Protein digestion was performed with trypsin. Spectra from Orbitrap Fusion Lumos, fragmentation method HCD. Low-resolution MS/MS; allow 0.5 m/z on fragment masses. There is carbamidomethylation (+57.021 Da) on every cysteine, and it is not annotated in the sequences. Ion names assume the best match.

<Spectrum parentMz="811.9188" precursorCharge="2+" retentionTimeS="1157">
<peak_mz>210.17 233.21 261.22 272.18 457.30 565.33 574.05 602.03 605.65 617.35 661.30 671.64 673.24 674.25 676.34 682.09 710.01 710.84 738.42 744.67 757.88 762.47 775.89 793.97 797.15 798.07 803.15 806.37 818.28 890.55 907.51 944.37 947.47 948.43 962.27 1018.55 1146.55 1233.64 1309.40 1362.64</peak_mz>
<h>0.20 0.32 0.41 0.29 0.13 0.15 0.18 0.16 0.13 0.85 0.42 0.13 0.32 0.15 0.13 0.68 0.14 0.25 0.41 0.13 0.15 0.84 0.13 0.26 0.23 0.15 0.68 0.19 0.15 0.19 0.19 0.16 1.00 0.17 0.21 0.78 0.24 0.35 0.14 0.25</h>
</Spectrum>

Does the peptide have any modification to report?
The answer is no.

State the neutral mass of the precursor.
Mass (neutral) 1621.823 Da, computed as (m/z − 1.00728) × 2.

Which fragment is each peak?
a2 (233.21), b2 (261.22), y2 (272.18), y4 (457.30), y11++ (574.05), y12++ (617.35), y6 (661.30), b6 (676.34), y13++ (682.09), y14++ (738.42), y7 (762.47), p-H2O++ (803.15), y8 (890.55), y9 (947.47), y9 13C (948.43), y10 (1018.55), y11 (1146.55), y12 (1233.64), y13 (1362.64)

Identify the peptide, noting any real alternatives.
  FLESQAGKTGFGQPR [0.99]

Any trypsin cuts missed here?
The missed-cleavage count is 1, with no cut after K8.

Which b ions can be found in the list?
b2 and b6.